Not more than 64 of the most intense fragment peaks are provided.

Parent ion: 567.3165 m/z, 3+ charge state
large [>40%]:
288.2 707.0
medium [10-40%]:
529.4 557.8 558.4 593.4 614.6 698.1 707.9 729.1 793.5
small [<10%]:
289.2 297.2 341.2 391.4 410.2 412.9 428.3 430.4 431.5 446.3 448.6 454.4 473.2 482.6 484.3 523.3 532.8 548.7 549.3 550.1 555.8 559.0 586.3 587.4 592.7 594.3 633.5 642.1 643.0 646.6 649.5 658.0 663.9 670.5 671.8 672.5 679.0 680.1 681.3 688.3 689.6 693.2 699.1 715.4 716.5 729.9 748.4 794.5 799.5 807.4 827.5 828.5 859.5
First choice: DKNDIGTKIQALDIR 99%
Calculated monoisotopic mass: 1698.9264 Da
Intensity explained: 48%
Cleavages seen: 7 of 14
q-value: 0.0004
Source protein: acetylglutamate kinase (CHLRE_01g015000v5, A8HPI1)
Measured neutral mass: 1698.928 Da
Residues whose order the peaks leave open: D1-K2, N3-D4, T7-I9, A11-D13, I14-R15
Labelled peaks:
* 288.2 = y_2+
* 341.2 = b_3-NH3+
* 473.2 = b_4+
* 529.4 = y_9++
* 557.8 = y_10++ or b_10++
* 586.3 = b_5+
* 587.4 = y_5+
* 614.6 = y_11++
* 707.0 = b_13++
* 715.4 = y_6+
* 729.1 = y_13++

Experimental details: Organism(s): Chlamydomonas reinhardtii. The sample: run type: fraction series; strain: UTEX 2337 (cell wall-less); material: whole cells; extract: nuclear extract (CelLytic PN kit); method: size exclusion fractionation (BioSep-SEC-s4000), Orbitrap Fusion; fraction: 27. Peptides were produced with trypsin as the protease. Expect fragment mass errors of up to 0.5 m/z.